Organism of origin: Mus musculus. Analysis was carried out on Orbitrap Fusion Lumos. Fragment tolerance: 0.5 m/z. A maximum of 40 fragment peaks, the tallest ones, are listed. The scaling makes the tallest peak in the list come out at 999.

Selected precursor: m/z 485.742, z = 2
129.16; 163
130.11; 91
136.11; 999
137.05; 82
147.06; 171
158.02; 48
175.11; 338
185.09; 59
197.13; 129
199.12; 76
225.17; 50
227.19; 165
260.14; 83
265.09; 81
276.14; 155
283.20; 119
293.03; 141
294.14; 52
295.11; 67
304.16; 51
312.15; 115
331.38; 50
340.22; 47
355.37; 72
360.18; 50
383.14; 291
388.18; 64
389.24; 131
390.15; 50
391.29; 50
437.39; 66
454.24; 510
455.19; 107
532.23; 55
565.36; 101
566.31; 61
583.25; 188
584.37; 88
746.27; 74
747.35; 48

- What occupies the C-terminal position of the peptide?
  Arginine (R).

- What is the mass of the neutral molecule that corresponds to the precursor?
  First m/z − 1.00728, then × 2: 969.469 Da.

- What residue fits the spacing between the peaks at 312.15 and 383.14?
  The gap amounts to 70.99; the matching residue is alanine (A) at residue mass 71.04.

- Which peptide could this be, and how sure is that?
  1. [Ammonia-loss]-QLYEAAHR	99%

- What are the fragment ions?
  136.11 immonium Y, 158.02 y1-NH3, 175.11 y1, 197.13 a2, 225.17 b2, 283.20 y5-H2O²⁺, 295.11 y2-NH3, 312.15 y2, 360.18 a3, 383.14 y3, 388.18 b3, 454.24 y4, 455.19 y4 iso1, 583.25 y5, 584.37 y5 iso1, 746.27 y6

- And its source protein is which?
  Malonyl-CoA-acyl carrier protein transacylase, mitochondrial (Mcat, Q8R3F5), residues 87 to 94.

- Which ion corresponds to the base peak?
  The signal at m/z 136.11 is annotated immonium Y: the immonium ion of tyrosine.